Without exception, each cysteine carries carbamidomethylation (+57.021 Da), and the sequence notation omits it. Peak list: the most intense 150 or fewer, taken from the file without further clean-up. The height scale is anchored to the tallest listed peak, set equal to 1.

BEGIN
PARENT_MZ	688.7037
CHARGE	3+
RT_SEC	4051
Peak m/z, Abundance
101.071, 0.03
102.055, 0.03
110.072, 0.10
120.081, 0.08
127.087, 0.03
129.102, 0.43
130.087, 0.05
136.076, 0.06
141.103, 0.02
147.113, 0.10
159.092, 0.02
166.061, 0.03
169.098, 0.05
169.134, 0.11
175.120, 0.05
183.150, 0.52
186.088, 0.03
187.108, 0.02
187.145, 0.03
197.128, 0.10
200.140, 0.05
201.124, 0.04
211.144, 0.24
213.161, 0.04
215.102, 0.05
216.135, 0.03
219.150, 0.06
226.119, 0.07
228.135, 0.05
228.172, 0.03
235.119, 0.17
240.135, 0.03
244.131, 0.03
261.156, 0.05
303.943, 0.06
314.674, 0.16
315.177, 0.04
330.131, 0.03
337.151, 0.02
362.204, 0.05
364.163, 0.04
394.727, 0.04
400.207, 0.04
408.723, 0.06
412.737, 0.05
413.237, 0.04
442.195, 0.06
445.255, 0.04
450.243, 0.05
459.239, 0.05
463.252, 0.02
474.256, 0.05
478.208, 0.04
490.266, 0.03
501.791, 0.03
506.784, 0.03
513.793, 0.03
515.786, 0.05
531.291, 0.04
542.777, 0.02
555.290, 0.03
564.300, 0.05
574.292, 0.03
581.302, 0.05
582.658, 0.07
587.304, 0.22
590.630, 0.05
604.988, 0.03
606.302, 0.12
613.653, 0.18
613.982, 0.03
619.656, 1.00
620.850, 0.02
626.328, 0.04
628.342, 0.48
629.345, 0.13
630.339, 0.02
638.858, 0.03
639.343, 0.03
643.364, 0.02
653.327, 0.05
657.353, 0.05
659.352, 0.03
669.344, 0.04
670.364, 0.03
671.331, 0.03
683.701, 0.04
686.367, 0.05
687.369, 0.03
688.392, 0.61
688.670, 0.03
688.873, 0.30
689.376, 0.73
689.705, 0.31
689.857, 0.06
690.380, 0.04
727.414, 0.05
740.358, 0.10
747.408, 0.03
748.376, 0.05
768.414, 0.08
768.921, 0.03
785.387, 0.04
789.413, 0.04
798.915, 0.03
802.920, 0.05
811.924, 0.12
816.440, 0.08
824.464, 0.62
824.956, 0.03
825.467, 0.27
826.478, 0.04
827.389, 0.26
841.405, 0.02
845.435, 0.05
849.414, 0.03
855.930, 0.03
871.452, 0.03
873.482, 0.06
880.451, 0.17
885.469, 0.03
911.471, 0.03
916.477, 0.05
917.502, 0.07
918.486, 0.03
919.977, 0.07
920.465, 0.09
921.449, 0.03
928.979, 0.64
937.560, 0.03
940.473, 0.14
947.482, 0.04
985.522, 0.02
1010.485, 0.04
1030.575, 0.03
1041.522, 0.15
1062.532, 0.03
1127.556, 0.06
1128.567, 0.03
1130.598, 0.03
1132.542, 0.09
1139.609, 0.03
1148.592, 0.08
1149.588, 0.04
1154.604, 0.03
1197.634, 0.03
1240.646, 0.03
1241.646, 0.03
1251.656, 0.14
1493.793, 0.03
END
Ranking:
1. (carb)-ASKPMKPAASDLPVPAEGVR (unlikely, 15%)
2. ASKPMK(carb)PAASDLPVPAEGVR (unlikely, 10%)
Localization is not certain.
Precursor neutral mass: 2063.089 Da
Annotation under the best match: 102.055 Imm-E, 175.120 y1, 314.674 y6^2, 315.177 y6^2 iso1, 412.737 y8^2, 413.237 y8^2 iso1, 463.252 b9^2, 531.291 y5, 628.342 y6, 629.345 y6 iso1, 669.344 b13^2, 686.367 b6, 687.369 b6 iso1, 727.414 y7, 802.920 b16^2, 824.464 y8, 825.467 y8 iso1, 937.560 y9, 1127.556 b11, 1128.567 b11 iso1, 1139.609 y11, 1240.646 b12, 1241.646 b12 iso1

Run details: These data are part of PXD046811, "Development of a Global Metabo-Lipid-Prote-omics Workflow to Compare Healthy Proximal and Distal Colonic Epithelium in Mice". The sample was sourced from Mus musculus. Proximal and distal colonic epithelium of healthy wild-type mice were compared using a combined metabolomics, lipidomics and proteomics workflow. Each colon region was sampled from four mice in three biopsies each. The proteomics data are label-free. Sample conditions: genotype: wild type; health: healthy. Cleavage enzyme: trypsin. Instrument used: Q Exactive HF-X. Fragmentation used: HCD.